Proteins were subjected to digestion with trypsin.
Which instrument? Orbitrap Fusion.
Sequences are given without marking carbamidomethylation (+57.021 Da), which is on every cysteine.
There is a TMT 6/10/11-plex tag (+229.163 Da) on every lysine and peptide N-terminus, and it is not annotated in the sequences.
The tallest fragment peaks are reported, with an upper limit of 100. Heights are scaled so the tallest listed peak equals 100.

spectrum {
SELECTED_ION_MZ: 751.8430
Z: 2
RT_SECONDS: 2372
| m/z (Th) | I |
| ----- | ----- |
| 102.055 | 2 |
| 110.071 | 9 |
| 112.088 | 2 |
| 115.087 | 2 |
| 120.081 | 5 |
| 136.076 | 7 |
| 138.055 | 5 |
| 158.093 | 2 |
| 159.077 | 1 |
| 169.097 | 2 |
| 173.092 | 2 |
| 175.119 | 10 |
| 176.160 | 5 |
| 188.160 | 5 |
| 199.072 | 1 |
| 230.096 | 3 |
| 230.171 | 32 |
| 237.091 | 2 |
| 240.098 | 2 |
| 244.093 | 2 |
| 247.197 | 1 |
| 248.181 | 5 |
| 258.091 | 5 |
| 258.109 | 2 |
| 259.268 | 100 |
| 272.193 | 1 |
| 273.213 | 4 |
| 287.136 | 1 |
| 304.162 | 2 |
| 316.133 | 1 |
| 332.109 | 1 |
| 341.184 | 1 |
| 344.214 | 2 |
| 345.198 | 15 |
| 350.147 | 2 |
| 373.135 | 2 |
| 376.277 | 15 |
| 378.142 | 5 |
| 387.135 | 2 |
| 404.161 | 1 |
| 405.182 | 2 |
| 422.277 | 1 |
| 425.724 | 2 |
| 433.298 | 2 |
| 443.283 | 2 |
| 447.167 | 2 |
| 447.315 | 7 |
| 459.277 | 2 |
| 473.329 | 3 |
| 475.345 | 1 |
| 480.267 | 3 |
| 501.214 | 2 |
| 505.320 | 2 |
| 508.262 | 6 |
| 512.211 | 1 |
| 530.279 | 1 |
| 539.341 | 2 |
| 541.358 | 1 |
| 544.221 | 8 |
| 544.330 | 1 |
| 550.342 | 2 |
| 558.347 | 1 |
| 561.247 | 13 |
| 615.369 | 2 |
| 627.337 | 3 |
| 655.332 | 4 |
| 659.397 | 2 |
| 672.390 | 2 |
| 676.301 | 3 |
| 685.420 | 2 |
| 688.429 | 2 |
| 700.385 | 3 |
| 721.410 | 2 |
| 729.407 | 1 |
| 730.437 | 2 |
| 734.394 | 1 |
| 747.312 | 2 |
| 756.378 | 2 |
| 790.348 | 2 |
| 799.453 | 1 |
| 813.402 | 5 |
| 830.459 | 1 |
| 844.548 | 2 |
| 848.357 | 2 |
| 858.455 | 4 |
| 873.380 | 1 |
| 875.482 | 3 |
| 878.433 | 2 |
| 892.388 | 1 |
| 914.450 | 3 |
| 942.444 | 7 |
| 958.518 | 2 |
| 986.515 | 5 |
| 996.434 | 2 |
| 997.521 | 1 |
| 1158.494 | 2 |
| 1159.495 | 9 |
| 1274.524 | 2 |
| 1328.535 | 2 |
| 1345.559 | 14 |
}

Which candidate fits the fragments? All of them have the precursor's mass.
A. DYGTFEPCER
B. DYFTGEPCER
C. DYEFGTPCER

Best fit: B

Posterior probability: 0.99
Ion assignments: 175.12 (y1+), 304.16 (y2+), 561.25 (y4+), 747.31 (y6+), 848.36 (y7+), 1158.49 (y9+), 345.20 (b1+), 508.26 (b2+), 655.33 (b3+), 756.38 (b4+), 813.40 (b5+), 942.44 (b6+), 158.09 (y1-NH3+), 287.14 (y2-NH3+), 447.17 (y3-NH3+), 544.22 (y4-NH3+), 480.27 (a2+), 627.34 (a3+), 914.45 (a6+), 387.14 (int EPC), 102.06 (E immonium), 112.09 (R-NH3 immonium), 120.08 (F immonium), 136.08 (Y immonium), 230.17 (whole tag)